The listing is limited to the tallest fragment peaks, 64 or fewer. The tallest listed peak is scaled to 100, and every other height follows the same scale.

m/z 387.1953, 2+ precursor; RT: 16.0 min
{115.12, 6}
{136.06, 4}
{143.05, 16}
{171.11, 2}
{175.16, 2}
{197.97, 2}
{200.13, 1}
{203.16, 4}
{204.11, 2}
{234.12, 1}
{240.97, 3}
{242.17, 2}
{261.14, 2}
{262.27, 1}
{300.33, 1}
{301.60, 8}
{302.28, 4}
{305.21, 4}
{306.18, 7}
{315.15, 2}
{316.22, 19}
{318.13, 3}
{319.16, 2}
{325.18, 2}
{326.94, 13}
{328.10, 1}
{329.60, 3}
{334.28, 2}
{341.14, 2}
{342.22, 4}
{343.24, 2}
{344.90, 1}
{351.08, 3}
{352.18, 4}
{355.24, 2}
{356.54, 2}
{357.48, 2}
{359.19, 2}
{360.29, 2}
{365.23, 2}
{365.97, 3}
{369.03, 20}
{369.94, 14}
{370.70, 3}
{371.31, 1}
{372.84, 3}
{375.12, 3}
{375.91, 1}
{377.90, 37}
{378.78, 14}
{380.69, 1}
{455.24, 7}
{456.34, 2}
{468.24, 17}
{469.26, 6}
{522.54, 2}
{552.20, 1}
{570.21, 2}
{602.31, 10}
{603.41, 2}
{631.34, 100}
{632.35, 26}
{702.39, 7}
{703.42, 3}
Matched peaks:
y3 +ASK	305.21
y4 +Y	468.24
y5 +Y	631.34
y5^2+	316.22
y6 +A	702.39
b2 +AA	143.05
b3 +Y	306.18
b4 +Y	469.26
a2	115.12
prec-H2O^2+	377.90
imm(Y)	136.06
y5 M+1	632.35
y6 M+1	703.42
Match: AAYYASK [favoured, 65%]; AAYYSAK [outside chance, 30%]
Different peptides fit this precursor.
Neutral mass: 772.376 Da

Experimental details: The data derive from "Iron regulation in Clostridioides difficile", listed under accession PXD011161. The sample originates from Clostridioides difficile 050-P50-2011. Sample conditions: material: cells (cytoplasmic proteome); genotype: wild type; treatment: high iron; dose: 15 µM iron; time: exponential growth phase; medium: Clostridium difficile minimal medium (CDMM). Peptides were generated by digestion with trypsin. Data were collected with CID fragmentation on LTQ Orbitrap Elite. Expect fragment mass errors of up to 0.5 m/z.